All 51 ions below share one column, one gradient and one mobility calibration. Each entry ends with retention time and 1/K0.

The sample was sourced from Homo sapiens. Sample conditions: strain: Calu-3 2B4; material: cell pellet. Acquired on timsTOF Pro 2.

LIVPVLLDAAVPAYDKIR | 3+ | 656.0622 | 49.9 min | 0.973
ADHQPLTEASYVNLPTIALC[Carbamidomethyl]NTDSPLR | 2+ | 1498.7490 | 46.8 min | 1.504
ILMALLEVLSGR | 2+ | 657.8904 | 54.8 min | 0.981
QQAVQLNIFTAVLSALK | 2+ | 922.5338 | 58.3 min | 1.183
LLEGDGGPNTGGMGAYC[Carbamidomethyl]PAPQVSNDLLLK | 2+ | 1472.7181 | 45.4 min | 1.394
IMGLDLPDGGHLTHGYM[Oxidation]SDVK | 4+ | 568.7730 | 37.6 min | 0.910
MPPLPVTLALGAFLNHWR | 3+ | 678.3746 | 57.1 min | 0.988
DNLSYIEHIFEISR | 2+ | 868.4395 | 50.3 min | 1.136
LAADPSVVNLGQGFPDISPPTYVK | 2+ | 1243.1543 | 49.4 min | 1.345
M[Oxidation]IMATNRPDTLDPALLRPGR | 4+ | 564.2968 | 34.5 min | 0.889
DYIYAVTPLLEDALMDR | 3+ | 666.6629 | 55.4 min | 0.937
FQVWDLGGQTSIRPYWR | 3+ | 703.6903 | 45.3 min | 0.884
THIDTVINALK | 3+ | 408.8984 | 31.6 min | 0.753
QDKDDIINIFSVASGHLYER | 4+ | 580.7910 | 45.8 min | 0.907
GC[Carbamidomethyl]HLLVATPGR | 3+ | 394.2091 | 20.2 min | 0.739
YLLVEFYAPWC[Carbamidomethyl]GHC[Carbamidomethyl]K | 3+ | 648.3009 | 46.2 min | 0.939
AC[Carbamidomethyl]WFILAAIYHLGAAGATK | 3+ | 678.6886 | 53.1 min | 0.961
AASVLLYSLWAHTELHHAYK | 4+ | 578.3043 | 40.8 min | 0.845
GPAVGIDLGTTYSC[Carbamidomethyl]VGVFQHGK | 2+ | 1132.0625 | 41.4 min | 1.330
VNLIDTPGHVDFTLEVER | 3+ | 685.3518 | 43.5 min | 0.889
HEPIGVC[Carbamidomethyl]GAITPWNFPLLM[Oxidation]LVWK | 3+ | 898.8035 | 57.2 min | 1.039
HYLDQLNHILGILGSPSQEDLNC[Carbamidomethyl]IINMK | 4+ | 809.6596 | 53.8 min | 1.038
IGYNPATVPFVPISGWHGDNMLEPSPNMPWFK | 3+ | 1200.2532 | 53.5 min | 1.149
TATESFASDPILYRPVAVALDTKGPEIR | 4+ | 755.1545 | 44.8 min | 1.041
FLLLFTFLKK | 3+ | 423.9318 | 50.8 min | 0.767
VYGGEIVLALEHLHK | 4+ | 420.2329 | 42.1 min | 0.737
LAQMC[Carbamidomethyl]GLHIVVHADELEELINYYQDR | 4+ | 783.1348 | 50.6 min | 1.013
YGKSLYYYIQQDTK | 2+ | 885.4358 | 32.9 min | 1.092
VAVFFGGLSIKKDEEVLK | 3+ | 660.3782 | 40.3 min | 0.949
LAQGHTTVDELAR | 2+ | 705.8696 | 18.5 min | 0.969
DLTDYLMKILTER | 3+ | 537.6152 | 55.3 min | 0.848
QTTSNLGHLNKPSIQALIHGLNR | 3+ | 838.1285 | 36.5 min | 1.072
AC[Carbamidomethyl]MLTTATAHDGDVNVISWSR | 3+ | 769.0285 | 39.1 min | 0.929
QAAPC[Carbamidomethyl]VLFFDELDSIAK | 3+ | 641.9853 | 54.0 min | 0.928
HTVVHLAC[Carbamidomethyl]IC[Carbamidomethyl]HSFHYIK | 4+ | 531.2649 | 26.3 min | 0.829
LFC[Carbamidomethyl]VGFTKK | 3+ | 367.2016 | 26.5 min | 0.709
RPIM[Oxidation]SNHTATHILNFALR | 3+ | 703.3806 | 28.1 min | 0.949
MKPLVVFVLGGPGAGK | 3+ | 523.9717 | 42.8 min | 0.776
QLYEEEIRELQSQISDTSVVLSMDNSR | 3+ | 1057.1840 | 51.0 min | 1.185
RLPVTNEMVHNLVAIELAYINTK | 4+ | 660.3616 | 51.0 min | 0.942
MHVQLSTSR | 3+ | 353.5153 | 14.6 min | 0.746
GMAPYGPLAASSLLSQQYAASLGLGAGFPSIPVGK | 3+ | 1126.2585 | 56.2 min | 1.279
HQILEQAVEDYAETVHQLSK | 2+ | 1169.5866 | 44.3 min | 1.322
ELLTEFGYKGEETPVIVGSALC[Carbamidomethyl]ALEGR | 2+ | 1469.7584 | 52.0 min | 1.499
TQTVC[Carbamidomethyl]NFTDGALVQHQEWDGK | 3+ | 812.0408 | 36.1 min | 1.056
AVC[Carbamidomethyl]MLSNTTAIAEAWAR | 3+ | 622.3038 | 45.6 min | 0.930
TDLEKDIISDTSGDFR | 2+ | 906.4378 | 38.5 min | 1.113
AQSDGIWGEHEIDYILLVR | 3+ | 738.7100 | 49.7 min | 0.991
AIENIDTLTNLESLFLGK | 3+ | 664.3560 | 55.9 min | 0.925
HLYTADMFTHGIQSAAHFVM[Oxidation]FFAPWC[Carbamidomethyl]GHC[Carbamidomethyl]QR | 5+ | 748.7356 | 52.1 min | 0.979
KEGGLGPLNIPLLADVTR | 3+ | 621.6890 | 49.1 min | 0.837